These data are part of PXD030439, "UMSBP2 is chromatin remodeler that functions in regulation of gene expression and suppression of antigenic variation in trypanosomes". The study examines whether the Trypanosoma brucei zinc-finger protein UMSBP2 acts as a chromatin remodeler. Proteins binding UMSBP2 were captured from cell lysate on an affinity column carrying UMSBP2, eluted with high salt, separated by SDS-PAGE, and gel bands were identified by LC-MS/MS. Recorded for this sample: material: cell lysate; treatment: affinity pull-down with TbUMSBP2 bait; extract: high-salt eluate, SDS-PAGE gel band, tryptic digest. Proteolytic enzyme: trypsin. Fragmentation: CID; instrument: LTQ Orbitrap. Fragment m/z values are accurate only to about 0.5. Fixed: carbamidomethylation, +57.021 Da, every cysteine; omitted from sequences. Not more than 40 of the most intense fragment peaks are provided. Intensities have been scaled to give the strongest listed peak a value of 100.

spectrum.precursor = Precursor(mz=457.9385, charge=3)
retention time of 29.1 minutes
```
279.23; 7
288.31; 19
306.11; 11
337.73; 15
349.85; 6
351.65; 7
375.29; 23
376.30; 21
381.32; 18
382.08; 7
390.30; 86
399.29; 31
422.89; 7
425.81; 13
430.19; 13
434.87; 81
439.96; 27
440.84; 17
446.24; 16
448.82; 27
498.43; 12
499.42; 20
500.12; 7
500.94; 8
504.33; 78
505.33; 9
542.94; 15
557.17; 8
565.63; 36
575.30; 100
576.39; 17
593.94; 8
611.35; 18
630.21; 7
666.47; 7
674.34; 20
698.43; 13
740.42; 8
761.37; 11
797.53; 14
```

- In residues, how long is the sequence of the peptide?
  It has 12 residues.

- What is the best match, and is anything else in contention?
  KQQLLSVAESIR (high, 99%)

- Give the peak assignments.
  288.31 -> y2 | 375.29 -> y3 | 504.33 -> y4 | 575.30 -> y5 | 674.34 -> y6 | 337.73 -> y6(2+) | 761.37 -> y7 | 381.32 -> y7(2+) | 498.43 -> b4 | 611.35 -> b5 | 698.43 -> b6 | 349.85 -> b6(2+) | 797.53 -> b7 | 399.29 -> b7(2+) | 434.87 -> b8(2+) | 499.42 -> b9(2+) | 542.94 -> b10(2+) | 390.30 -> b7-H2O(2+) | 425.81 -> b8-H2O(2+) | 505.33 -> y4 iso1 | 576.39 -> y5 iso1